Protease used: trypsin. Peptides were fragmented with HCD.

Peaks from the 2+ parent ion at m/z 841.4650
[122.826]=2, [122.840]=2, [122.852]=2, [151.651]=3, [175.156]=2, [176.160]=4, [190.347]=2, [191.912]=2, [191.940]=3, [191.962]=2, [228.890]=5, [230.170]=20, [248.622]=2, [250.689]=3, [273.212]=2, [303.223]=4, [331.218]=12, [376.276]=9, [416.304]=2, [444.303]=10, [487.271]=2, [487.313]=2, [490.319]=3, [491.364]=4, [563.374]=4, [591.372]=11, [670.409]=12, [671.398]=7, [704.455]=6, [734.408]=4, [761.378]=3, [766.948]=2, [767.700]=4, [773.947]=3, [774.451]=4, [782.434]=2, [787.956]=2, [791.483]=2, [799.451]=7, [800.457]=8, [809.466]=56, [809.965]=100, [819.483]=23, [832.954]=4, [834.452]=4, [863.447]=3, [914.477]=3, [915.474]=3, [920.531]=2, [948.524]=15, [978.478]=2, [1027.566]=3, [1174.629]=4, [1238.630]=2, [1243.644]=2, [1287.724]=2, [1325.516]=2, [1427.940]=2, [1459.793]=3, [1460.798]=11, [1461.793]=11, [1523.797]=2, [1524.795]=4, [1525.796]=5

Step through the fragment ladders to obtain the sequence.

Precursor at m/z 841.4650 and 2+, hence neutral mass 1680.915 Da.

y series from the C-terminal end, starting value H2O + H+ (19.018):
y1 376.276: +357.258 = K(+229.16)
y2 490.319: +114.043 = N
y4 734.408: +244.089 = maybe D + E, or M(+15.99) + P; order not shown
y5 863.447: +129.039 = E
y6 978.478: +115.031 = D
y8 1238.630: +260.152 = maybe F + L/I; order not shown
Intact peptide (MH+) less the final y ion: 443.29 = maybe L/I + T, after taking off the terminal +229.16; order not shown

b series from the N-terminal end, starting value H+ (1.007):
b1 331.218: +330.211 = T with the terminal +229.16
b2 444.303: +113.085 = L/I
b3 591.372: +147.069 = F
b4 704.455: +113.083 = L/I
b5 819.483: +115.028 = D
b6 948.524: +129.041 = E

Sequence with mass gaps: (+229.16)-TLFLDE{244.089}NK(+229.16). Mass does not tell L from I, so L stands for either.

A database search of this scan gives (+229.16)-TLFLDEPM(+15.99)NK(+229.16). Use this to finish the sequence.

PM(+15.99) accounts for the 244.089 gap (calc. 244.088).
The whole peptide comes to 1680.916 Da, against 1680.915 measured.

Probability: 0.99
Peak identities: 809.965 parent-CH4SO 2+ isotope | 809.466 parent-CH4SO 2+ | 819.483 b5 | 230.170 intact tag | 948.524 b6 | 331.218 b1 | 670.409 y4-CH4SO | 591.372 b3 | 444.303 b2 | 376.276 y1 | 799.451 y5-CH4SO | 704.455 b4 | 734.408 y4 | 832.954 parent-NH3 2+ | 1174.629 y8-CH4SO | 303.223 a1 | 563.374 a3 | 863.447 y5 | 915.474 y6-CH4SO isotope | 1027.566 b7-H2O | 490.319 y2 | 914.477 y6-CH4SO | 920.531 a6 | 1238.630 y8 | 416.304 a2 | 978.478 y6 | 1287.724 y9-CH4SO | 791.483 a5